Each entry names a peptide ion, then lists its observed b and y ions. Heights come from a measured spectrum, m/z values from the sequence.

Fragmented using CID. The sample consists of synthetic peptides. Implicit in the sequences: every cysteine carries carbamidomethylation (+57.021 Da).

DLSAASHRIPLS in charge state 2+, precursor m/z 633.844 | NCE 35
219.134 3 y2
229.118 16 b2
316.150 98 b3
316.187 98 y3
387.187 11 b4
405.235 14 y7++
419.712 25 b8++
429.271 38 y4
440.754 23 y8++
458.225 15 b5
476.254 72 b9++
476.272 72 y9++
519.788 209 y10++
524.780 73 b10++
545.257 17 b6
576.330 88 y11++
581.322 999 b11++
585.372 65 y5
682.315 11 b7
722.431 44 y6
809.463 94 y7
838.417 84 b8
880.500 62 y8
951.501 272 b9
951.537 272 y9
1038.569 30 y10
1048.553 7 b10
1161.637 10 b11

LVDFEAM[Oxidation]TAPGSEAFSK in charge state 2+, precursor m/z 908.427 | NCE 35
328.187 9 b3
381.213 20 y3
447.222 9 y9++
452.250 28 y4
475.255 10 b4
571.263 1 y11++
581.293 22 y5
604.298 29 b5
606.782 4 y12++
668.325 17 y6
671.303 2 y13++
675.335 39 b6
725.346 22 y7
744.837 28 y14++
802.351 25 y15++
822.370 999 b7
822.399 999 y8
851.885 6 y16++
893.436 189 y9
923.418 27 b8
994.455 427 b9
994.484 427 y10
1091.508 7 b10
1141.519 93 y11
1148.529 12 b11
1212.557 127 y12
1235.561 10 b12
1341.599 43 y13
1364.604 15 b13
1435.641 15 b14
1488.667 10 y14
1582.709 26 b15
1603.694 8 y15
1669.741 8 b16

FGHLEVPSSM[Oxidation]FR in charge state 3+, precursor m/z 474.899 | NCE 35
161.597 1 y2++
171.582 7 b3++
175.119 4 y1
205.097 3 b2
228.124 3 b4++
235.115 3 y3++
278.631 21 y4++
292.645 9 b5++
322.147 32 y5++
322.187 32 y2
342.156 185 b3
342.179 185 b6++
370.673 999 y6++
390.706 147 b7++
420.208 56 y7++
434.222 68 b8++
455.240 22 b4
469.223 409 y3
484.729 1 y8++
541.271 3 y9++
551.255 43 b10++
556.255 71 y4
584.283 118 b5
638.311 8 y11++
643.287 103 y5
683.351 653 b6
740.340 111 y6
780.404 1 b7
839.408 1 y7
867.436 5 b8
954.468 1 b9

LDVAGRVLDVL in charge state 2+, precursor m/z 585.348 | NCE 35
229.118 54 b2
231.170 91 y2
328.187 123 b3
346.197 108 y3
356.211 2 b7++
357.729 1 y6++
386.240 1 y7++
399.224 87 b4
412.753 19 b8++
456.245 7 b5
459.281 44 y4
470.267 368 b9++
471.293 173 y9++
519.801 999 b10++
528.806 13 y10++
558.350 42 y5
612.346 90 b6
711.415 147 b7
714.451 18 y6
771.472 227 y7
824.499 617 b8
842.509 222 y8
939.526 455 b9
941.578 110 y9
1038.594 148 b10
1056.605 14 y10

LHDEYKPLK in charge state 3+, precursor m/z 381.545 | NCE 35
126.079 1 b2++
147.113 92 y1
179.128 22 y3++
243.176 14 y4++
248.114 7 b4++
251.150 191 b2
260.197 18 y2
324.708 999 y5++
357.250 368 y3
366.177 150 b3
389.229 19 y6++
393.693 7 b6++
442.219 34 b7++
446.742 450 y7++
485.345 75 y4
495.220 352 b4
648.408 36 y5
658.283 120 b5
777.451 10 y6
786.378 38 b6
883.431 6 b7
892.477 5 y7

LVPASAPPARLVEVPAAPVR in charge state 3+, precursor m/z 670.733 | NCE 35
213.160 45 b2
257.161 5 y5++
305.687 194 y6++
310.213 6 b3
355.221 39 y7++
371.240 32 y3
381.250 21 b4
419.743 1 y8++
442.277 21 y4
468.282 29 b5
469.277 22 y9++
480.785 68 b10++
513.314 41 y5
537.327 40 b11++
539.319 183 b6
586.861 177 b12++
610.367 728 y6
636.372 14 b7
651.382 292 b13++
687.914 29 y13++
700.917 734 b14++
709.436 43 y7
736.441 999 y14++
749.443 43 b15++
771.959 152 y15++
784.962 28 b16++
804.461 6 b9
815.475 283 y16++
820.480 40 b17++
838.478 113 y8
850.994 27 y17++
899.520 997 y18++
937.547 16 y9
960.562 11 b10
1073.647 8 b11
1172.715 13 b12
1206.732 1 y11
1301.758 8 b13
1400.826 27 b14

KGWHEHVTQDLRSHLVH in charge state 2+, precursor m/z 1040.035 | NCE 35
368.229 10 y3
372.203 4 b3
488.243 1 b8++
505.288 8 y4
509.262 31 b4
552.273 1 b9++
592.320 22 y5
603.323 2 y10++
609.786 1 b10++
638.305 53 b5
666.328 2 b11++
721.387 10 y12++
744.379 4 b12++
748.421 33 y6
775.363 46 b6
785.908 19 y13++
787.895 3 b13++
854.437 64 y14++
856.424 64 b14++
861.505 412 y7
874.432 113 b7
912.966 268 b15++
947.477 76 y15++
962.500 999 b16++
975.988 159 y16++
976.532 122 y8
1103.538 36 b9
1104.591 35 y9
1205.639 149 y10
1218.565 344 b10
1304.707 74 y11
1331.649 26 b11
1441.766 136 y12
1487.750 30 b12
1570.808 43 y13
1574.782 11 b13
1707.867 9 y14
1711.841 18 b14
1824.925 14 b15
1893.947 1 y15
1923.994 8 b16
1950.968 1 y16

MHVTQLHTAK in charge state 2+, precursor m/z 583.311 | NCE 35
218.150 32 y2
269.107 662 b2
285.174 7 y5++
299.144 5 b5++
319.198 119 y3
349.203 13 y6++
368.175 478 b3
424.216 48 b7++
449.261 18 y8++
456.257 164 y4
469.223 93 b4
474.740 146 b8++
510.258 161 b9++
517.791 396 y9++
569.341 188 y5
597.281 45 b5
697.399 100 y6
710.365 177 b6
798.447 784 y7
847.424 133 b7
897.515 999 y8
948.472 186 b8
1019.509 140 b9
1034.574 27 y9

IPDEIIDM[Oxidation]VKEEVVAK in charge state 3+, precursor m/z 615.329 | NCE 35
211.144 26 b2
218.150 18 y2
273.168 13 y5++
317.218 16 y3
326.171 13 b3
337.690 2 y6++
401.737 17 y7++
416.287 26 y4
451.271 10 y8++
455.214 67 b4
524.789 141 y9++
545.329 23 y5
568.298 47 b5
582.302 68 y10++
638.844 223 y11++
650.329 12 b11++
674.372 54 y6
681.382 18 b6
695.387 209 y12++
714.850 14 b12++
759.908 234 y13++
764.384 23 b13++
796.409 65 b7
802.467 35 y7
813.918 12 b14++
817.421 727 y14++
849.437 9 b15++
865.948 999 y15++
901.535 8 y8
943.444 11 b8
1042.513 20 b9
1048.571 12 y9
1163.598 10 y10
1170.608 3 b10
1276.682 5 y11
1299.650 1 b11
1389.766 1 y12
1428.693 1 b12

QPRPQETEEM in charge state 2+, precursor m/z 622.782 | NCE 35
226.119 24 b2
279.101 420 y2
304.169 8 b5++
382.220 70 b3
408.144 189 y3
419.214 20 b7++
479.272 24 b4
483.736 128 b8++
509.191 526 y4
510.227 72 y8++
548.257 999 b9++
558.753 474 y9++
607.331 218 b5
638.234 103 y5
736.374 141 b6
766.292 44 y6
837.421 135 b7
863.345 268 y7
966.464 440 b8
1019.446 21 y8
1095.506 92 b9